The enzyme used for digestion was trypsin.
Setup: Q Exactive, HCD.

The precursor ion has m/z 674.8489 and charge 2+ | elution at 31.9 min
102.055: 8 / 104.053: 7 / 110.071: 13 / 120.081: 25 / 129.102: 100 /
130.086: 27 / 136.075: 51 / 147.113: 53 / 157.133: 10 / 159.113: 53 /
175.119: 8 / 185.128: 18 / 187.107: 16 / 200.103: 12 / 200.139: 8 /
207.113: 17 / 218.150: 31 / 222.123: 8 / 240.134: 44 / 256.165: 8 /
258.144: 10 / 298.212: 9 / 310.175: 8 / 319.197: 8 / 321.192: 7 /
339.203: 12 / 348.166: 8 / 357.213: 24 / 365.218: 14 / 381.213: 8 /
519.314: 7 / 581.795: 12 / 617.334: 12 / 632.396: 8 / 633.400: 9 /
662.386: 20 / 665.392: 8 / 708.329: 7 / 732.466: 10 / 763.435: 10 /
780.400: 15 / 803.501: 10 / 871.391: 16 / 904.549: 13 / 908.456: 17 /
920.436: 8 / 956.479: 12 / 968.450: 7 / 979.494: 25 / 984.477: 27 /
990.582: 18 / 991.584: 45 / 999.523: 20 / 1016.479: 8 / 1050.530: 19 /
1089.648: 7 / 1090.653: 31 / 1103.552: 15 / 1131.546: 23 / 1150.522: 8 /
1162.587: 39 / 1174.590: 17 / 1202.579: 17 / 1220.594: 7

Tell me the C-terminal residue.
K, lysine.

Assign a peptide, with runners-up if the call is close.
SVYSDRYIFAK
Match confidence: almost certain

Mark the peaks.
immonium F = 120.081 | y1-H2O = 129.102 | y1-NH3 = 130.086 | immonium Y = 136.075 | y1 = 147.113 | a2 = 159.113 | b2 = 187.107 | y2-H2O = 200.139 | y2 = 218.150 | y3 = 365.218 | y9^2 = 581.795 | b6 = 708.329 | b7 = 871.391 | a8 = 956.479 | b8 = 984.477 | y8 = 999.523 | a9 = 1103.552 | b9 = 1131.546 | y9 = 1162.587 | a10 = 1174.590 | b10 = 1202.579
Looks chimeric with: ALIAAQYSGAQVR [z=2] - y1 = 175.119 | b2 = 185.128 | b3 = 298.212 | y6 = 617.334 | y7 = 780.400 | y8 = 908.456 | y9 = 979.494 | y10 = 1050.530